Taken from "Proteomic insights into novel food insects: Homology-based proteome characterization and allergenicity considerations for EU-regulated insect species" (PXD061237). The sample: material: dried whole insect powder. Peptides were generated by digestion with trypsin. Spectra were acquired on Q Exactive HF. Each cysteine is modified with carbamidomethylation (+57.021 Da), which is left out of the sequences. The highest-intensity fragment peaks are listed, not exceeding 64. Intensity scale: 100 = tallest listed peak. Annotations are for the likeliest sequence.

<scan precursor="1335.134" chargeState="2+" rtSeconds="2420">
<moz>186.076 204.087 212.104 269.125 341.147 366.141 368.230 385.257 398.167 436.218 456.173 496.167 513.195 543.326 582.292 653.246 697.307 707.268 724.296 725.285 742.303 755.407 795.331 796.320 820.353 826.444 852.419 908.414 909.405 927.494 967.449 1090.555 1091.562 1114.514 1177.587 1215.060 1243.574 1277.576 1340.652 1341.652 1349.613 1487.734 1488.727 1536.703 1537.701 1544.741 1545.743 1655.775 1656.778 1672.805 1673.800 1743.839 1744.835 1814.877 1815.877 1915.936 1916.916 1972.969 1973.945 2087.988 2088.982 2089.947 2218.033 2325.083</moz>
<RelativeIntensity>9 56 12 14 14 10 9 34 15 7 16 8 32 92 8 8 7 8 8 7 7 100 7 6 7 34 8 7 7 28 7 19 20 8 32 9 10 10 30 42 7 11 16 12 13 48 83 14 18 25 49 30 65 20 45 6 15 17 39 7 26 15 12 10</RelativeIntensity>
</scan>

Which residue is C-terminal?
It is arginine (R).

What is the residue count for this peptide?
Peptide length = 26 residues.

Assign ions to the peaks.
385.257 [y_3]; 543.326 [y_5]; 755.407 [y_7]; 826.444 [y_8]; 927.494 [y_9]; 1090.555 [y_10]; 1177.587 [y_11]; 1340.652 [y_12]; 1487.734 [y_13]; 1544.741 [y_14]; 1672.805 [y_15]; 1743.839 [y_16]; 1814.877 [y_17]; 1915.936 [y_18]; 2087.988 [y_20]; 582.292 [b_6]; 368.230 [y_3-NH3]; 1655.775 [y_15-NH3]; 436.218 [b_5-NH3]; 908.414 [b_10-H2O]; 909.405 [b_10-NH3]; 212.104 [internal-PN]; 269.125 [internal-GPN]; 341.147 [internal-PNE]; 398.167 [internal-GPNE]; 456.173 [internal-PNED]; 513.195 [internal-PNEDG]; 1091.562 [y_10 isotope]; 1341.652 [y_12 isotope]; 1488.727 [y_13 isotope]; 1545.743 [y_14 isotope]; 1656.778 [y_15-NH3 isotope]; 1673.800 [y_15 isotope]

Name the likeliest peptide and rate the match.
  AIGPNEDGTAAQGFYSYTAPDGTPIR (confidence 99%)

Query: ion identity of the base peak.
Ion: y_7. m/z: 755.407. Corresponds to the last 7 residues (PDGTPIR), charge 1+.

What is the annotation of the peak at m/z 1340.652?
The identity of the m/z 1340.652 peak is y_12: the last 12 residues (YSYTAPDGTPIR), charge 1+.

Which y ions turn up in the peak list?
y3, y5, y7, y8, y9, y10, y11, y12, y13, y14, y15, y16, y17, y18 and y20.